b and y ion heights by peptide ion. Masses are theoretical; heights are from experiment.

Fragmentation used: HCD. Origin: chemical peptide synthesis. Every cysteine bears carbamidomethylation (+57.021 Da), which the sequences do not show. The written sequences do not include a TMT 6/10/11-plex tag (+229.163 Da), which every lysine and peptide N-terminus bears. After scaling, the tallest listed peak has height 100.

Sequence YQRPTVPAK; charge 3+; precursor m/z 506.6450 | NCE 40
• 272.686 19 = y3(2+)
• 339.200 18 = b3(2+)
• 376.276 37 = y1
• 387.727 1 = b4(2+)
• 393.234 22 = b1
• 438.250 9 = b5(2+)
• 447.313 29 = y2
• 487.785 4 = b6(2+)
• 499.321 2 = y7(2+)
• 521.292 17 = b2
• 536.311 4 = b7(2+)
• 544.366 100 = y3
• 563.351 3 = y8(2+)
• 571.830 3 = b8(2+)
• 643.434 8 = y4
• 677.393 3 = b3
• 744.482 3 = y5
• 841.534 15 = y6
• 875.494 3 = b5
• 974.562 4 = b6
• 1142.652 2 = b8

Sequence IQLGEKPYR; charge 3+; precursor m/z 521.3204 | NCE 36
• 175.119 55 = y1
• 338.182 2 = y2
• 343.254 26 = b1
• 396.750 46 = y4(2+)
• 435.235 24 = y3
• 461.271 3 = y5(2+)
• 471.313 33 = b2
• 489.782 10 = y6(2+)
• 546.324 13 = y7(2+)
• 564.363 100 = b6(2+)
• 584.397 10 = b3
• 610.353 43 = y8(2+)
• 612.889 4 = b7(2+)
• 641.418 11 = b4
• 694.421 38 = b8(2+)
• 770.461 26 = b5
• 792.493 4 = y4
• 921.536 2 = y5
• 978.557 10 = y6
• 1091.641 7 = y7
• 1219.700 4 = y8

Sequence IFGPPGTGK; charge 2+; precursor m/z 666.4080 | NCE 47
• 343.254 100 = b1
• 344.713 3 = y5(2+)
• 376.276 47 = y1
• 433.297 29 = y2
• 490.323 42 = b2
• 534.345 13 = y3
• 547.344 34 = b3
• 591.366 17 = y4
• 644.397 6 = b4
• 688.419 45 = y5
• 785.472 24 = y6
• 798.471 3 = b6
• 842.493 14 = y7
• 989.562 9 = y8

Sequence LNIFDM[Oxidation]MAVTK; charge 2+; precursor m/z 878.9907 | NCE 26
• 343.254 40 = b1
• 376.276 50 = y1
• 457.297 20 = b2
• 477.323 50 = y2
• 570.381 40 = b3
• 576.392 20 = y3
• 647.429 10 = y4
• 717.450 20 = b4
• 832.477 100 = b5
• 925.505 60 = y6
• 1040.532 10 = y7
• 1181.590 10 = b8
• 1187.600 30 = y8
• 1280.658 20 = b9
• 1381.706 10 = b10
• 1414.727 10 = y10

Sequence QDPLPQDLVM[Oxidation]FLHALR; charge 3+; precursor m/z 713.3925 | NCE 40
• 120.081 2 = immonium F
• 175.119 15 = y1
• 248.653 4 = y4(2+)
• 288.203 5 = y2
• 305.195 1 = y5(2+)
• 358.229 20 = b1
• 359.240 13 = y3
• 452.247 1 = y7(2+)
• 473.256 100 = b2
• 496.299 21 = y4
• 570.308 42 = b3
• 609.383 12 = y5
• 683.393 97 = b4
• 756.452 19 = y6
• 780.445 1 = b5
• 903.487 5 = y7
• 908.504 3 = b6
• 1002.555 3 = y8
• 1023.531 22 = b7
• 1115.639 1 = y9
• 1136.615 2 = b8
• 1230.666 1 = y10
• 1235.683 1 = b9

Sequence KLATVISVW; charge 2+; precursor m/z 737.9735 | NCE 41
• 205.097 17 = y1
• 304.166 4 = y2
• 436.802 100 = b4(2+)
• 486.336 81 = b5(2+)
• 542.878 32 = b6(2+)
• 586.394 21 = b7(2+)
• 587.428 15 = b1
• 700.512 9 = b2
• 771.549 15 = b3
• 872.597 30 = b4
• 971.665 21 = b5
• 1084.749 8 = b6
• 1171.781 4 = b7

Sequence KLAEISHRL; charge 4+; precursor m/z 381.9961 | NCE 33
• 213.135 8 = y3(2+)
• 256.651 7 = y4(2+)
• 288.203 7 = y2
• 294.218 12 = b1(2+)
• 313.193 2 = y5(2+)
• 350.760 26 = b2(2+)
• 386.278 67 = b3(2+)
• 425.262 22 = y3
• 450.800 100 = b4(2+)
• 507.342 5 = b5(2+)
• 512.294 42 = y4
• 550.858 1 = b6(2+)
• 625.378 4 = y5
• 754.421 1 = y6

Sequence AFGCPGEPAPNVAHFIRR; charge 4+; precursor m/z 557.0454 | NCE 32
• 175.119 6 = y1
• 301.207 3 = b1
• 370.549 4 = y9(3+)
• 426.579 5 = y11(3+)
• 448.276 5 = b2
• 505.297 12 = b3
• 520.951 5 = y14(3+)
• 555.320 26 = y9(2+)
• 590.839 6 = y10(2+)
• 639.365 100 = y11(2+)
• 665.328 44 = b4
• 703.886 6 = y12(2+)
• 732.397 11 = y13(2+)
• 780.923 18 = y14(2+)
• 819.402 8 = b6
• 948.445 8 = b7

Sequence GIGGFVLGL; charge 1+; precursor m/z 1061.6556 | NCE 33
• 287.192 17 = b1
• 400.276 35 = b2
• 457.297 13 = b3
• 514.319 22 = b4
• 661.387 96 = b5
• 760.456 100 = b6
• 873.540 66 = b7
• 930.561 33 = b8

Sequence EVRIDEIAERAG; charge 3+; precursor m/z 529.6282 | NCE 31
• 147.076 4 = y2
• 303.178 8 = y3
• 307.695 12 = b3(2+)
• 359.213 15 = b1
• 421.750 100 = b5(2+)
• 432.220 5 = y4
• 458.281 5 = b2
• 486.272 24 = b6(2+)
• 503.257 21 = y5
• 542.814 12 = b7(2+)
• 578.332 12 = b8(2+)
• 614.836 25 = y11(2+)
• 616.341 21 = y6
• 642.854 20 = b9(2+)
• 745.384 39 = y7
• 860.411 4 = y8

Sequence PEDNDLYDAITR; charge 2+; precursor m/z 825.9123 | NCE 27
• 175.119 20 = y1
• 276.167 5 = y2
• 389.251 2 = y3
• 456.266 14 = b2
• 460.288 100 = y4
• 571.292 54 = b3
• 575.315 3 = y5
• 685.335 3 = b4
• 738.378 3 = y6
• 800.362 48 = b5
• 851.462 44 = y7
• 913.446 11 = b6
• 1076.510 4 = b7
• 1080.532 29 = y9
• 1191.537 47 = b8
• 1195.559 7 = y10
• 1375.658 4 = b10
• 1476.706 4 = b11

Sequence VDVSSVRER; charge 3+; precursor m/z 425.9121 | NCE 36
• 175.119 48 = y1
• 230.635 1 = y3(2+)
• 280.169 5 = y4(2+)
• 304.162 10 = y2
• 323.685 4 = y5(2+)
• 329.239 13 = b1
• 367.201 6 = y6(2+)
• 416.735 65 = y7(2+)
• 444.266 100 = b2
• 460.263 2 = y3
• 474.249 13 = y8(2+)
• 486.787 10 = b7(2+)
• 543.334 24 = b3
• 551.309 9 = b8(2+)
• 630.366 17 = b4
• 646.363 4 = y5
• 717.398 15 = b5
• 733.395 7 = y6
• 832.464 2 = y7
• 947.490 5 = y8

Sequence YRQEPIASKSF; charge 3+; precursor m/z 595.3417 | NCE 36
• 166.086 6 = y1
• 253.118 7 = y2
• 275.171 18 = b2(2+)
• 339.200 11 = b3(2+)
• 393.234 6 = b1
• 403.722 85 = b4(2+)
• 452.248 35 = b5(2+)
• 489.795 4 = y7(2+)
• 508.790 20 = b6(2+)
• 544.309 18 = b7(2+)
• 549.335 12 = b2
• 587.825 7 = b8(2+)
• 610.376 18 = y3
• 677.393 4 = b3
• 696.396 7 = y10(2+)
• 697.408 59 = y4
• 766.453 2 = b9(2+)
• 768.445 100 = y5
• 806.436 28 = b4
• 881.529 14 = y6
• 903.489 2 = b5
• 978.582 69 = y7
• 1016.573 8 = b6
• 1087.610 11 = b7
• 1107.625 5 = y8
• 1174.642 8 = b8
• 1235.683 5 = y9